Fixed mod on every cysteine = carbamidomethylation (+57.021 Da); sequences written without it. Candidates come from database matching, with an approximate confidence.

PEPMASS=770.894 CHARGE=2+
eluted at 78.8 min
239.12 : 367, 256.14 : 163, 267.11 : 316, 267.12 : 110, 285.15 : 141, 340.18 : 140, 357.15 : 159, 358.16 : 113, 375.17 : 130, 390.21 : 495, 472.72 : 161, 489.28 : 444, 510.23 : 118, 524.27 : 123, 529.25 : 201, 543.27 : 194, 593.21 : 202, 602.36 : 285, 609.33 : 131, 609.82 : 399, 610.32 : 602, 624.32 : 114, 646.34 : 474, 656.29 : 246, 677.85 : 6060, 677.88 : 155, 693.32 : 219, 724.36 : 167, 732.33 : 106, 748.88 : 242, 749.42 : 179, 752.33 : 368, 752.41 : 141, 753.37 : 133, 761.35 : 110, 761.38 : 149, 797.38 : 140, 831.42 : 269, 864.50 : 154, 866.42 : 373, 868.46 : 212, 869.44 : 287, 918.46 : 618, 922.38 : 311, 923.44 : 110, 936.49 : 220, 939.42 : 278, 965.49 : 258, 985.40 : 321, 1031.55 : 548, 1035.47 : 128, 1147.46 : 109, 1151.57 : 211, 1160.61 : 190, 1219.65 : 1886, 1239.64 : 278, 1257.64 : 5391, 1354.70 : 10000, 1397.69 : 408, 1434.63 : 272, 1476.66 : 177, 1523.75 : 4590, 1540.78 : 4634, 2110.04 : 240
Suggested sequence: WPPELSNDIVWGK
Confidence: 99%
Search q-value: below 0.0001
Observed mass: 1539.773 Da
Stretches of unproven order: P3-E4, N7-D8, W11-K13
Identified fragments: 1354.70 [y12]; 677.85 [y12++]; 1257.64 [y11]; 1540.78 [precursor]; 918.46 [y8]; 1031.55 [y9]; 390.21 [y3]; 489.28 [y4]; 922.38 [b8-NH3]; 602.36 [y5]; 939.42 [b8]; 1239.64 [y11-H2O]; 831.42 [y7]; 656.29 [int PELSND]; 1151.57 [b10]; 256.14 [a2]; 1035.47 [b9-NH3]; 524.27 [int PPELS]; 510.23 [b4]

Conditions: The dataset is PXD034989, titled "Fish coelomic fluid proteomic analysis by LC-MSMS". Protease used: trypsin. These spectra were measured on timsTOF Pro.